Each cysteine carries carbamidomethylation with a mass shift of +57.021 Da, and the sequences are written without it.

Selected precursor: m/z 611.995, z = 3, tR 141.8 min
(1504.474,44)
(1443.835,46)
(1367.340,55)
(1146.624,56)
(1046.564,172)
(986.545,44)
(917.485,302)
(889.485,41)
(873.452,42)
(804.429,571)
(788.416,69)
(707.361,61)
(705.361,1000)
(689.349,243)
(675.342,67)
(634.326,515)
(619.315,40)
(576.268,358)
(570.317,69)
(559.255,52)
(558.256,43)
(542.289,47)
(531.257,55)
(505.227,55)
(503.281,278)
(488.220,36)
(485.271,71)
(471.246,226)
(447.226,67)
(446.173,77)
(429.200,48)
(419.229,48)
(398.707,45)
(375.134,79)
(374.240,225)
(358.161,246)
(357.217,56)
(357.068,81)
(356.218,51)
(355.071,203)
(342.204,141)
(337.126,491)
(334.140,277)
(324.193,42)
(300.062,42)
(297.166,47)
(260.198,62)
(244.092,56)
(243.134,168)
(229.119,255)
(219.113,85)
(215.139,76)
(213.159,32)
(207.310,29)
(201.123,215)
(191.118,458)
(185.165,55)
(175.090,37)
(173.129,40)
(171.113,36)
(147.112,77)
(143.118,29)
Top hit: AFDIEIVEIVAMENLK (almost certain, 99%)
Chemical formula: C83H136N18O26S
Share of listed intensity explained: 80%
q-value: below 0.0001
Protein: 3,4-dihydroxy-2-butanone 4-phosphate synthase (ribA, Q6MIV8)
Position in protein: 358-373
Measured neutral mass: 1832.963 Da
Fragment matches: 143.118 is int(VA-CO) | 147.112 is y1 | 171.113 is int(VA) | 185.165 is int(IV-CO) | 191.118 is a2 | 201.123 is int(DI-CO) | 213.159 is int(IV) | 215.139 is int(IE-CO) | 219.113 is b2 | 229.119 is int(DI) | 243.134 is int(IE) | 244.092 is int(EN) | 260.198 is y2 | 324.193 is int(EIV-H2O) | 334.140 is b3 | 342.204 is int(EIV) | 356.218 is int(IEI) | 357.217 is y3-NH3 | 358.161 is int(DIE) | 374.240 is y3 | 375.134 is int(MEN) | 419.229 is a4 | 446.173 is int(AMEN) | 447.226 is b4 | 471.246 is int(DIEI) | 485.271 is y4-H2O | 488.220 is int(MENL) | 503.281 is y4 | 505.227 is int(FDIE) | 558.256 is b5-H2O | 576.268 is b5 | 634.326 is y5 | 689.349 is b6 | 705.361 is y6 | 788.416 is b7 | 804.429 is y7 | 873.452 is y15-NH3(2+) | 917.485 is precursor(2+) | 1046.564 is y9

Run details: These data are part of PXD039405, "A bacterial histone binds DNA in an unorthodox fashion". Protease used: trypsin. MS2 fragmentation method: HCD.